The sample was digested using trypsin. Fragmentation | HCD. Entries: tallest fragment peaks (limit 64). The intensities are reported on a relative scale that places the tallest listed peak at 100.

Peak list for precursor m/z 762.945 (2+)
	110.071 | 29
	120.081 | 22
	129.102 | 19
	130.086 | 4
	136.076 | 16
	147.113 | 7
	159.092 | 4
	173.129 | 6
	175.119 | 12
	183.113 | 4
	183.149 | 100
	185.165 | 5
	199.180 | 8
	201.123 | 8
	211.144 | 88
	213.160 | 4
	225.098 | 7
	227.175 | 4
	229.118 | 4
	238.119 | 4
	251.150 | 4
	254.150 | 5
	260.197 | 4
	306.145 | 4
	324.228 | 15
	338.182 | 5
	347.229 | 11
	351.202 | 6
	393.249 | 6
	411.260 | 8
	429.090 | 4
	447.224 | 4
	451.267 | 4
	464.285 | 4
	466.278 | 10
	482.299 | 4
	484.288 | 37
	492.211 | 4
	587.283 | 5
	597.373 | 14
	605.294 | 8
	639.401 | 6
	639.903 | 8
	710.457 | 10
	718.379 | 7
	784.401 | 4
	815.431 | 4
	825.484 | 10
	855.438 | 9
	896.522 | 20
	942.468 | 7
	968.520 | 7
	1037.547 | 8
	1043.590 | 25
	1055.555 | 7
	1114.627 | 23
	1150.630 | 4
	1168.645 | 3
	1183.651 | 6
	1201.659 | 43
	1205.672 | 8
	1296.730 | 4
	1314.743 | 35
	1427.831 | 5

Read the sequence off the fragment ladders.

The precursor m/z of 762.945 at charge 2+ translates to a neutral mass of 1523.875 Da.

From the C-terminus, the y series, with water plus one proton (19.018) as its origin:
y1 147.113: +128.095 = K
y2 260.197: +113.084 = L/I
y3 347.229: +87.032 = S
y4 484.288: +137.059 = H
y5 597.373: +113.085 = L/I
y6 710.457: +113.084 = L/I
y7 825.484: +115.027 = D
y8 896.522: +71.038 = A
y9 1043.590: +147.068 = F
y10 1114.627: +71.037 = A
y11 1201.659: +87.032 = S
y12 1314.743: +113.084 = L/I
y13 1427.831: +113.088 = L/I
How far from the last y ion to MH+? 97.05 = P

b-ion ladder, read starting at the N-terminus, from a single proton (1.007):
b2 211.144: +210.137 = a gap, perhaps L/I + P
b3 324.228: +113.084 = L/I
b4 411.260: +87.032 = S
b5 482.299: +71.039 = A
b? 815.431: +333.132 = a gap, perhaps F + W, or M(+15.99) + W

The match is the peptide PLLSAFADIIHSLK. Its calculated mass is 1523.871 Da. Note that the steps do not separate L from I.

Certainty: 99%
Peak assignments: 110.071 (imm H), 120.081 (imm F), 129.102 (y(1)-18), 130.086 (y(1)-17), 147.113 (y(1)), 173.129 (internal LS-28), 183.113 (internal LS-18), 183.149 (a(2)), 199.180 (internal LL-28), 201.123 (internal LS), 211.144 (b(2)), 225.098 (internal HS), 227.175 (internal LL), 229.118 (internal DI), 251.150 (internal IH), 260.197 (y(2)), 306.145 (internal SAF), 324.228 (b(3)), 338.182 (internal IHS), 347.229 (y(3)), 393.249 (b(4)-18), 411.260 (b(4)), 447.224 (internal FADI), 451.267 (internal IIHS), 464.285 (b(5)-18), 466.278 (y(4)-18), 482.299 (b(5)), 484.288 (y(4)), 597.373 (y(5)), 710.457 (y(6)), 815.431 (b(8)), 825.484 (y(7)), 896.522 (y(8)), 1043.590 (y(9)), 1114.627 (y(10)), 1183.651 (y(11)-18), 1201.659 (y(11)), 1296.730 (y(12)-18), 1314.743 (y(12)), 1427.831 (y(13))